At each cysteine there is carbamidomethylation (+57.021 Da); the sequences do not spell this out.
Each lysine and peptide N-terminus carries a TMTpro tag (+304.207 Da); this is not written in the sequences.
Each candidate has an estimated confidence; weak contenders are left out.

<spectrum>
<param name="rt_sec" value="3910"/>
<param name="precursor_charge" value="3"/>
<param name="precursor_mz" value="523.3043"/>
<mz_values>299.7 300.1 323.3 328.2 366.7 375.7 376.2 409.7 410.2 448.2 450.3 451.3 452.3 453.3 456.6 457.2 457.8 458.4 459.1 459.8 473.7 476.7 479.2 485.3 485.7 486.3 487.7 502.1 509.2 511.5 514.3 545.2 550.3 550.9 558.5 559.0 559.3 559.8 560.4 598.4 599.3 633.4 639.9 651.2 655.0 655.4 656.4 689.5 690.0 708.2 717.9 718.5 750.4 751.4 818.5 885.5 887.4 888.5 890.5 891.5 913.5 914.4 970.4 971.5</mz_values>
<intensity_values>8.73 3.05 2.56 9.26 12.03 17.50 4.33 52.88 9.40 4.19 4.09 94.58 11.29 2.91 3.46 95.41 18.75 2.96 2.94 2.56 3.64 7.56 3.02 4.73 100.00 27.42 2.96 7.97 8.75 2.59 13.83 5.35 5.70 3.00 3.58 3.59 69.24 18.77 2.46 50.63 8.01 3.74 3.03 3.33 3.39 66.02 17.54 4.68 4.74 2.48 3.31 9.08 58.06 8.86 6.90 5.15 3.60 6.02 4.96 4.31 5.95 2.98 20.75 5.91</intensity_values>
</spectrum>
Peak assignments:
- y1 +K, 451.3
- y2 +F, 598.4
- y2++, 299.7
- y3 +G, 655.4
- y3++, 328.2
- y4 +Y, 818.5
- y4++, 409.7
- b5, 750.4
- b5++, 375.7
- b6 +Y, 913.5
- b6++, 457.2
- b7 +G, 970.4
- b7++, 485.7
- b8++ +F, 559.3
- b4-H2O, 633.4
- b5-H2O++, 366.7
- y1 M+1, 452.3
- y2 M+1, 599.3
- y3 M+1, 656.4
- b5 M+1, 751.4
- b6 M+1, 914.4
- b7 M+1, 971.5
Putative peptide: TTGSVYGFK
How sure: very high
Modified residues: only the fixed ones; Molecular formula: C60[13C]14H116N12[15N]4O20; Calculated monoisotopic mass: 1566.8903 Da; Precursor mass error: +0.5 ppm; Intensity explained: 75%; Backbone bonds with an ion: 4 of 8; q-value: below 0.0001; Taxon: Streptomyces formicae; Stretches of unproven order: T1-V5

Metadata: The sample analysed here came from Streptomyces formicae. The study examines how the formicamycin biosynthetic gene cluster in Streptomyces formicae is regulated by its pathway-specific regulators, including the redox-sensitive MarR-family repressor ForJ. Whole-cell proteomics compared wild type with a forJ deletion mutant grown on solid medium, using TMT16plex multiplexing with high-pH reversed-phase fractionation. Sample conditions: material: whole-cell biomass; medium: SFM agar; time: 5 days growth. Digestion of the proteins employed trypsin. Which instrument and fragmentation? Orbitrap Eclipse and CID. Fragment m/z values are accurate only to about 0.5.